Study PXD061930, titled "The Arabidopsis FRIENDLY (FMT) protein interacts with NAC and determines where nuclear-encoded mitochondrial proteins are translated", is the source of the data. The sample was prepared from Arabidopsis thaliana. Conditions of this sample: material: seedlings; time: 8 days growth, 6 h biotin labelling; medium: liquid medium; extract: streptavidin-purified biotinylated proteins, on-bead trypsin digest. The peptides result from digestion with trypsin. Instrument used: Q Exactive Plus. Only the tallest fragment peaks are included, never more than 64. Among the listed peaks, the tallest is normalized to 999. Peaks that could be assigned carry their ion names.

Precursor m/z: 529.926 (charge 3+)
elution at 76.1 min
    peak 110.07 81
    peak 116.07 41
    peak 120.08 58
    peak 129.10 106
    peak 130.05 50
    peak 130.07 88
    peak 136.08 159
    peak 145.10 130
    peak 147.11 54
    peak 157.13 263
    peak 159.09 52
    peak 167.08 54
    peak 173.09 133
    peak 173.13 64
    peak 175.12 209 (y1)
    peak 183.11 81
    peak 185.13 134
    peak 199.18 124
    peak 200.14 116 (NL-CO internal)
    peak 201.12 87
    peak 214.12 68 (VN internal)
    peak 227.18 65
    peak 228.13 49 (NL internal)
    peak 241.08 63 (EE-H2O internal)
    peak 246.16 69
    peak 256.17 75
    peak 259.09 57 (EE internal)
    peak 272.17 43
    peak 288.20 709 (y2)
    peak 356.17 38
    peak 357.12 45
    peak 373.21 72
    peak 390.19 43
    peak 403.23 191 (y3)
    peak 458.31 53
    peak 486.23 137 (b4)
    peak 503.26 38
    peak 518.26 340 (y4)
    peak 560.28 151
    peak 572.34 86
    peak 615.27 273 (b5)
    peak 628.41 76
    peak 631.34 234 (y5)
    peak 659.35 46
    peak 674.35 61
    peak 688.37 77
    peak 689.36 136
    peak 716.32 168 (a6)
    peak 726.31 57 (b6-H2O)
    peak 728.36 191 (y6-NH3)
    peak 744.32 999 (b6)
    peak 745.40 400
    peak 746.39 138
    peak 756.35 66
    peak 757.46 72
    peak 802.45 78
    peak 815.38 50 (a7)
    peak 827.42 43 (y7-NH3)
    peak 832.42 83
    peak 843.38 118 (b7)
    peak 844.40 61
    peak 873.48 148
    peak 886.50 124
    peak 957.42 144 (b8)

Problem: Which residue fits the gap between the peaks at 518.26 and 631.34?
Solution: Between the peaks lies a gap of 113.08, matching leucine or isoleucine (L/I), for which the residue mass is 113.08.

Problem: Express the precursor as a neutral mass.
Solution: The m/z less the proton mass (1.00728), all multiplied by 3, is 1586.756 Da.

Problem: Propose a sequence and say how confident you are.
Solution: AREEEEVNLDDIR [confident, 99%]